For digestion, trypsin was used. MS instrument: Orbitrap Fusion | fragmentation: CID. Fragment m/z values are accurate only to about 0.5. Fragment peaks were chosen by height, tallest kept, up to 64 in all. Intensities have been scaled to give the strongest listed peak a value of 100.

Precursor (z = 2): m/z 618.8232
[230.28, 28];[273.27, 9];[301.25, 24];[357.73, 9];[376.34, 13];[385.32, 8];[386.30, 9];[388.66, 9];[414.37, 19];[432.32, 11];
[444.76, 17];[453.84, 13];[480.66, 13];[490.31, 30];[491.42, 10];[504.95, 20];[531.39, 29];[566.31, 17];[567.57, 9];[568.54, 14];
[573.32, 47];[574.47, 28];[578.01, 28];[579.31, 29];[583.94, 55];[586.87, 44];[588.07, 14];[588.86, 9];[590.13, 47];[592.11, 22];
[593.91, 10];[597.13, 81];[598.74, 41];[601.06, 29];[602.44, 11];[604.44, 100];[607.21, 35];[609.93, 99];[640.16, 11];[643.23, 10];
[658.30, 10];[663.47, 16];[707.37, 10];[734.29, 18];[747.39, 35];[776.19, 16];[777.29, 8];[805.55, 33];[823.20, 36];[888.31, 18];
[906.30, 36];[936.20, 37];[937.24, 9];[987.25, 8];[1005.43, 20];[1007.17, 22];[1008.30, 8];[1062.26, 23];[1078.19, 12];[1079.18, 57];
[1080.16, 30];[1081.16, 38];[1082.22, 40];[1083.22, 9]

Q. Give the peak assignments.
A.
ion	m/z
precursor-H2O^2	609.93
y8	936.20
y7	823.20
b6	906.30
b1	301.25
b8	1062.26
b7	1005.43
b2	414.37
b6-H2O	888.31
b4	734.29
y4	432.32
a1	273.27
y8 M+1	937.24
a2	386.30
b7-H2O	987.25

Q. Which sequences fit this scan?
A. (+229.16)-ALC(+57.02)C(+57.02)ATVGR
Reliability: 99%
Alternative assignments: none